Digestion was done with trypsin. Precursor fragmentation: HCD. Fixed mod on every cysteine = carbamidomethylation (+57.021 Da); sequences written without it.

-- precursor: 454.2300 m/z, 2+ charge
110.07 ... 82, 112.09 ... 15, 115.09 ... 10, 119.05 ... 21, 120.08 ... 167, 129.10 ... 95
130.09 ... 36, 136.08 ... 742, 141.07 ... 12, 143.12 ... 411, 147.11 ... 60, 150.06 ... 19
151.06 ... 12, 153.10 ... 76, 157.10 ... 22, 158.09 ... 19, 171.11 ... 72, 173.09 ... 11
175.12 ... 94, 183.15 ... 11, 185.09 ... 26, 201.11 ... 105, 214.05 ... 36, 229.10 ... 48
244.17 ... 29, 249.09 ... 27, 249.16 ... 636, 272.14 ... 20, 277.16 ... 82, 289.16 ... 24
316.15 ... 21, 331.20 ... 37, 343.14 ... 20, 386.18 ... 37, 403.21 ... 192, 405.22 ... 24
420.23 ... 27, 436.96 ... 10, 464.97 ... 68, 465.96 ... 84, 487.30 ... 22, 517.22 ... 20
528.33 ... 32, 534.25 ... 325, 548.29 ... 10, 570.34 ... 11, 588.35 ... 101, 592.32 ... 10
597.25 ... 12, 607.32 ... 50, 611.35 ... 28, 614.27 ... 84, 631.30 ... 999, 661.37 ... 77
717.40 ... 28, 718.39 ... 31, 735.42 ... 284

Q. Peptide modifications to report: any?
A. None.

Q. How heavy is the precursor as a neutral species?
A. Take the m/z, subtract 1.00728, multiply what remains by 2, and you get 906.445 Da.

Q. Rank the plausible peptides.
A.
* YLPMNNR: fairly high

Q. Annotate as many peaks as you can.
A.
y1 175.12
y2 289.16
y3 403.21
y4 534.25
y5 631.30
y5++ 316.15
b2 277.16
y1-NH3 158.09
y2-NH3 272.14
y3-NH3 386.18
y4-NH3 517.22
y5-NH3 614.27
a2 249.16
internal-PM-CO 201.11
internal-PM 229.10
internal-PMN 343.14
R-NH3 immonium 112.09
Y immonium 136.08

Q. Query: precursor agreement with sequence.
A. A theoretical m/z of 454.2264 puts the error at +8.0 ppm.

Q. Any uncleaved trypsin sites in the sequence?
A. The peptide contains none.

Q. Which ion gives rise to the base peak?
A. Identity of m/z 631.30: y5 - the last 5 residues (PMNNR), charge 1+.